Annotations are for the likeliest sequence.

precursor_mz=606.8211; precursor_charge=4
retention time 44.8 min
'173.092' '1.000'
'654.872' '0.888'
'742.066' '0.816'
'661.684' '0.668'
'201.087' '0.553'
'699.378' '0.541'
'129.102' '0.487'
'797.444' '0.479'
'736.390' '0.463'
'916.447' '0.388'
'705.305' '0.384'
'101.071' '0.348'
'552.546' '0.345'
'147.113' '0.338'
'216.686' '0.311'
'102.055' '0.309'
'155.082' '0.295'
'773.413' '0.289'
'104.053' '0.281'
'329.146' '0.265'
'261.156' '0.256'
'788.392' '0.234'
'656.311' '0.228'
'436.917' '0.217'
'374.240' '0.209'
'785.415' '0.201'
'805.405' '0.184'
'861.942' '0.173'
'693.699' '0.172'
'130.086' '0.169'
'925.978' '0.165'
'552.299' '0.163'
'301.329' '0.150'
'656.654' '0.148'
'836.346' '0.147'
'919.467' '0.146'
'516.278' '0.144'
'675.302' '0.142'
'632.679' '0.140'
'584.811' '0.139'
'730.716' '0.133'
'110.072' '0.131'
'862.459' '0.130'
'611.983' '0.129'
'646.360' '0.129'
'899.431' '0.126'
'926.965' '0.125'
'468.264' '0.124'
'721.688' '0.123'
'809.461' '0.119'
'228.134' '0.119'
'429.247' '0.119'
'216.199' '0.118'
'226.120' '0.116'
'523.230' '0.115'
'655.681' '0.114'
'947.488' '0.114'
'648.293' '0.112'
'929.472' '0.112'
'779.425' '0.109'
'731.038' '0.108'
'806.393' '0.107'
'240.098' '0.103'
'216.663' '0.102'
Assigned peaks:
- y1+, 147.113
- y2+, 261.156
- y3+, 374.240
- y11++, 654.872
- y11+++, 436.917
- y17+++, 632.679
- y18+++, 661.684
- y19+++, 699.378
- y20+++, 742.066
- b2+, 201.087
- b3+, 329.146
- y1-H2O+, 129.102
- y1-NH3+, 130.086
- y11-NH3++, 646.360
- a2+, 173.092
- internal LN, 228.134
- imm Q, 101.071
- imm E, 102.055
- imm H, 110.072
Hits:
1) AEQLSAARSSDLRLQTHADLNK - 90%
Molecular formula: C100H170N34O36
Monoisotopic mass: 2423.2517 Da
Mass error: +1.5 ppm
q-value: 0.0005
Source protein: Spectrin beta chain, erythrocytic (Sptb, P15508)

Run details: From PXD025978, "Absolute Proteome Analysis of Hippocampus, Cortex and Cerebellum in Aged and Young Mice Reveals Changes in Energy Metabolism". Origin (species): Mus musculus. Brain regions lysed in SDS; MED FASP digestion with LysC then trypsin without cysteine alkylation; LC-MS/MS on Q Exactive HF; MaxQuant analysis with total protein approach quantification. Sample conditions: strain: C57BL/10J; extract: SDS lysate, MED FASP LysC and trypsin digest. Peptides were produced with trypsin as the protease. Measured on Q Exactive HF (HCD).